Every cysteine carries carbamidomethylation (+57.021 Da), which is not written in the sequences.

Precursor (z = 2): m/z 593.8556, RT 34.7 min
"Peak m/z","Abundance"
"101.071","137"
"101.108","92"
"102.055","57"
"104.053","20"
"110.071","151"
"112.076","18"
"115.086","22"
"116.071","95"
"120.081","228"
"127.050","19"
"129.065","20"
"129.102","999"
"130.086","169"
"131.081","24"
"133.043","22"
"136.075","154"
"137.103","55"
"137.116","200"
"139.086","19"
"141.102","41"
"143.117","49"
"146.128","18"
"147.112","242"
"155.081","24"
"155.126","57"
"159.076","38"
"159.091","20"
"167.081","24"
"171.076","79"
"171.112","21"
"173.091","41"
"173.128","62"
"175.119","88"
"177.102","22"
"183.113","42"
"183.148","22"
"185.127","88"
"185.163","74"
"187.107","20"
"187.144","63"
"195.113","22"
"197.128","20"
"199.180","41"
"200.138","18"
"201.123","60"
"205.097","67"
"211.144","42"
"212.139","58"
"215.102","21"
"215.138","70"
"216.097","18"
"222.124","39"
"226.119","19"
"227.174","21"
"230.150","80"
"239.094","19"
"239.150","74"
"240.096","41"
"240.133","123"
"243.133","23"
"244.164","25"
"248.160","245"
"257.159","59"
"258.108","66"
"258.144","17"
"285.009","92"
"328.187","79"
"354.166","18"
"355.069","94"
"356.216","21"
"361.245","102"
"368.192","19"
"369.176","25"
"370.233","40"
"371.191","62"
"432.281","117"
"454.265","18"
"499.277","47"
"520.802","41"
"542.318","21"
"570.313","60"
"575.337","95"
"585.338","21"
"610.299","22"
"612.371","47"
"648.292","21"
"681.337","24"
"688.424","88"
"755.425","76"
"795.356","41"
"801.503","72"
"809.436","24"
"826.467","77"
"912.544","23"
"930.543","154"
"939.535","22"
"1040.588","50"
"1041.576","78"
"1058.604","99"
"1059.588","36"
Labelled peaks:
147.112: y1
248.160: y2
361.245: y3
432.281: y4
575.337: y5
688.424: y6
801.503: y7
930.543: y8
1058.604: y9
257.159: b2
612.371: b5
755.425: b6
826.467: b7
939.535: b8
1040.588: b9
520.802: b9²⁺
129.102: y1-H2O
130.086: y1-NH3
230.150: y2-H2O
912.544: y8-H2O
1041.576: y9-NH3
239.150: b2-H2O
240.133: b2-NH3
368.192: b3-H2O
369.176: b3-NH3
809.436: b7-NH3
101.108: a1
585.338: precursor-NH3²⁺
328.187: int LE[Methyl]A
356.216: int ELL
370.233: int LLE[Methyl]
371.191: int QEL
499.277: int ELLE[Methyl]
101.071: imm Q
102.055: imm E
Assignment: KQELLE[Methyl]ALTK
Probability: 90%
Modified residues: methylation on E6
Calculated mass: 1185.6969 Da
Precursor mass error: -0.2 ppm
Explained intensity: 55%
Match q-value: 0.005
Precursor neutral mass: 1185.697 Da
Stretches of unproven order: none

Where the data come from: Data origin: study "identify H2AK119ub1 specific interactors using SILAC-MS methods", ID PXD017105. The material is from Homo sapiens. Proteolysis was carried out with trypsin. Which instrument and fragmentation? Q Exactive and HCD.